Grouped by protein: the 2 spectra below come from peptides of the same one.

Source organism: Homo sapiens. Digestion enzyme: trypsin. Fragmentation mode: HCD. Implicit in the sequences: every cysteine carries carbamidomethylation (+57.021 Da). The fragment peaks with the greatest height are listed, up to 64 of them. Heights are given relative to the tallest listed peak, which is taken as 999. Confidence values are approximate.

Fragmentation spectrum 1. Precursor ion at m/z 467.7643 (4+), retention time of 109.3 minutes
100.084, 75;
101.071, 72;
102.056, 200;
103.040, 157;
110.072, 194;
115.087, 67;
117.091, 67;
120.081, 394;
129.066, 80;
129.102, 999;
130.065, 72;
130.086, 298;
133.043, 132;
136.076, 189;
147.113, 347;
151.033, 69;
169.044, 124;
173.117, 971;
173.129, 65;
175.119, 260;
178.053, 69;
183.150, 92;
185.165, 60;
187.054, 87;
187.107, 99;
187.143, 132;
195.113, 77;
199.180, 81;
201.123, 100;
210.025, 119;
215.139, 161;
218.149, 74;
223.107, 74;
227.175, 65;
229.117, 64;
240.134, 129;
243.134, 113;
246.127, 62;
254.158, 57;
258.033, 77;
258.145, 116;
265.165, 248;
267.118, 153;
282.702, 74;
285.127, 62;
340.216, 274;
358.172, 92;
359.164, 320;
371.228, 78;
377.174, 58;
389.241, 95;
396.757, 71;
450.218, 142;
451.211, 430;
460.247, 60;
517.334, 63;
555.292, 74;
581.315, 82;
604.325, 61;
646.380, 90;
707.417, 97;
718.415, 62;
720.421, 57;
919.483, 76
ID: DKRPPILECLEKLEK
Assignment confidence: 99%
Other contenders: none found
Fragment ions: 102.06 imm E; 129.10 y1-H2O; 130.09 y1-NH3; 133.04 imm C(cam); 147.11 y1; 173.12 y4 3+; 258.15 y2-H2O; 371.23 y3-H2O; 389.24 y3; 460.25 y7 2+; 517.33 y4; 555.29 b9 2+; 581.32 y9 2+; 646.38 y5; 707.42 b6; 919.48 y7

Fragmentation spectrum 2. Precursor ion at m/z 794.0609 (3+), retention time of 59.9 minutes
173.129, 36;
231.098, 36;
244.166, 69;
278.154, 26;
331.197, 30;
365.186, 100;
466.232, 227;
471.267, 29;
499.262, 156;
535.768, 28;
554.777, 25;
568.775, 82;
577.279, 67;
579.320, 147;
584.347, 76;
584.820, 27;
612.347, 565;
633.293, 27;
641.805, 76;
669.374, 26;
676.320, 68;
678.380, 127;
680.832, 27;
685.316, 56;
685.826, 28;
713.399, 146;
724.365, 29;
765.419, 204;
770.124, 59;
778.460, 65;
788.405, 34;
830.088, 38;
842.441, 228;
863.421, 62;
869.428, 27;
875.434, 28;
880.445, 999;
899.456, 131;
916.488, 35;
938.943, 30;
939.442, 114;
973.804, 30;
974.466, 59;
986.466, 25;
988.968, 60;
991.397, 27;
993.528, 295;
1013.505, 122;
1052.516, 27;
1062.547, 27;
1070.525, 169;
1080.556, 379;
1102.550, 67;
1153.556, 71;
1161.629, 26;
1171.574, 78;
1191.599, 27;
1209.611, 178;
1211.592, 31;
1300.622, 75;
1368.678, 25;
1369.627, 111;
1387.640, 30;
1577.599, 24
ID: DRNIITEGNGTESLN[Deamidated]SVITSMK
Assignment confidence: 99%
Other contenders: none found
Fragment ions: 231.10 TE internal; 278.15 y2; 365.19 y3; 466.23 y4; 471.27 a4; 499.26 b4; 535.77 b10 2+; 577.28 b11-H2O 2+; 579.32 y5; 612.35 b5; 641.81 b12-H2O 2+; 678.38 y6; 685.32 b13-H2O 2+; 685.83 b13-NH3 2+; 713.40 b6; 765.42 y7; 842.44 b7; 863.42 y8-NH3; 880.45 y8; 899.46 b8; 993.53 y9; 1013.51 b9; 1052.52 b10-H2O; 1062.55 y10-H2O; 1070.53 b10; 1080.56 y10; 1153.56 b11-H2O; 1171.57 b11; 1191.60 y11-H2O; 1209.61 y11; 1300.62 b12; 1369.63 b13-H2O; 1387.64 b13

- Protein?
  Remodeling and spacing factor 1 (RSF1, Q96T23).

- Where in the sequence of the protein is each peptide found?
  DRNIITEGNGTESLNSVITSMK (477-498), DKRPPILECLEKLEK (576-590).

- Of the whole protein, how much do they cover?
  3% coverage, from 37 of 1441 residues.